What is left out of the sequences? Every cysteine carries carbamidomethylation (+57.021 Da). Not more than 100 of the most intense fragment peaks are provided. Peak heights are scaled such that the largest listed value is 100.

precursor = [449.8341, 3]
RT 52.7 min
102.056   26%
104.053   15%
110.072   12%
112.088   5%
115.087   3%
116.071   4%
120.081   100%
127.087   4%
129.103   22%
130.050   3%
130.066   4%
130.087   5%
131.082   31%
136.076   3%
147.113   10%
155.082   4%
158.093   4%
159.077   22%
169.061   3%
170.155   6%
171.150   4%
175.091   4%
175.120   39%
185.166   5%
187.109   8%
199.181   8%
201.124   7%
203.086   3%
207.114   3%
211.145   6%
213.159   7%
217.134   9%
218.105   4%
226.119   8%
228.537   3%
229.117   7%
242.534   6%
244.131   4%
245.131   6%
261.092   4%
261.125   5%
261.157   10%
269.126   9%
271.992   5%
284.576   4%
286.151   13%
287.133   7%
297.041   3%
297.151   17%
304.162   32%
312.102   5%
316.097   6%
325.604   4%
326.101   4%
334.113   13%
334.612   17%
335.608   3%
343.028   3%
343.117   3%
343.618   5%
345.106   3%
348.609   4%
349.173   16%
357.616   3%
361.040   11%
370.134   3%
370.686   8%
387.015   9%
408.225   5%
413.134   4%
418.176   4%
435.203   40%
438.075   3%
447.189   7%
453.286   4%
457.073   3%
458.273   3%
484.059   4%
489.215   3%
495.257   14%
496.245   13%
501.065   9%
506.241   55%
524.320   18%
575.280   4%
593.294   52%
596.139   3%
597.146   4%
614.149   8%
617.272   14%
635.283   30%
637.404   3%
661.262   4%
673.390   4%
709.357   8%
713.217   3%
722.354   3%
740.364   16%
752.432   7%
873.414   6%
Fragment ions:
175.120  y1 +R
304.162  y2 +E
435.203  y3 +M
218.105  y3^2+
506.241  y4 +A
635.283  y5 +E
501.065  b4
614.149  b5 +I
713.217  b6 +V
158.093  y1-NH3
286.151  y2-H2O
287.133  y2-NH3
418.176  y3-NH3
489.215  y4-NH3
617.272  y5-H2O
596.139  b5-H2O
102.056  imm E
104.053  imm M
112.088  imm R-NH3
Potential peptides:
* EGM[+15.9949]NIVEAMER + an iron(III) ion in place of three protons (+52.911 Da) (site open): probable
Organism: Homo sapiens | Observed mass: 1346.480 Da

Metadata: Origin (species): Homo sapiens. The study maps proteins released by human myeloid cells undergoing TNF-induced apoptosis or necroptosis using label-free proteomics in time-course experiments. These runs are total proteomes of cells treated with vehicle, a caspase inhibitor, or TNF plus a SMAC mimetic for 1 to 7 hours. Sample details: time: 7 h; method: label-free. Protein digestion was performed with trypsin. Fragmentation used: HCD.